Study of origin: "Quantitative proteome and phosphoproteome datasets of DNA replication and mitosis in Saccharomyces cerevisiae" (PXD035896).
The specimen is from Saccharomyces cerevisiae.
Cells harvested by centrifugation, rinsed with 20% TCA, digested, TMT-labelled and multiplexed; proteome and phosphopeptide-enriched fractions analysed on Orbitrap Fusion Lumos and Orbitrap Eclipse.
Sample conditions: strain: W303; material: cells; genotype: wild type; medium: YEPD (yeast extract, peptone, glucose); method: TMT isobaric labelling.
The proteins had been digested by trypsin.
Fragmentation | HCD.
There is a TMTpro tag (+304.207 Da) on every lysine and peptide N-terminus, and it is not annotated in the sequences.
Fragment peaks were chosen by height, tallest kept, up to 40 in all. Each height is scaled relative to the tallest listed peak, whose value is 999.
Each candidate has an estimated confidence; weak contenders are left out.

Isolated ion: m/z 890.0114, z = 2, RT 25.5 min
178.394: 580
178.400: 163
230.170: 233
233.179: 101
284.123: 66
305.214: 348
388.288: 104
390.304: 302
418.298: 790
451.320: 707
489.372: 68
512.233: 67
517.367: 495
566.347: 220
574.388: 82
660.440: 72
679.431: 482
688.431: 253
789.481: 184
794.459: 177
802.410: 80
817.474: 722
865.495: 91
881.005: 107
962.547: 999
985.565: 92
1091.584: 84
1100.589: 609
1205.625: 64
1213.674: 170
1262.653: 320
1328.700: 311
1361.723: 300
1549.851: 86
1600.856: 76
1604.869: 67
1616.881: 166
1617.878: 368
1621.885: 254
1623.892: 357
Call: LVGNEPADIDK
Confidence: near certain, 99%
Modified residues: only the fixed ones
Precursor mass error: +0.6 ppm
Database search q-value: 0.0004
Protein: Putative redox protein FMP46, mitochondrial (FMP46, P36141)
Measured neutral mass: 1778.008 Da
Matched peaks: 962.547: y6; 418.298: b1; 817.474: b5; 451.320: y1; 1100.589: b8; 517.367: b2; 679.431: y3; 305.214: intact tag; 1262.653: y9; 1328.700: b10; 390.304: a1; 1361.723: y10; 688.431: b4; 566.347: y2; 789.481: a5; 794.459: y4; 1213.674: b9; 881.005: precursor-18^2+; 985.565: b7; 865.495: y5; 1091.584: y7; 574.388: b3; 660.440: a4; 489.372: a2; 512.233: int(PADID); 284.123: int(PAD); 1205.625: y8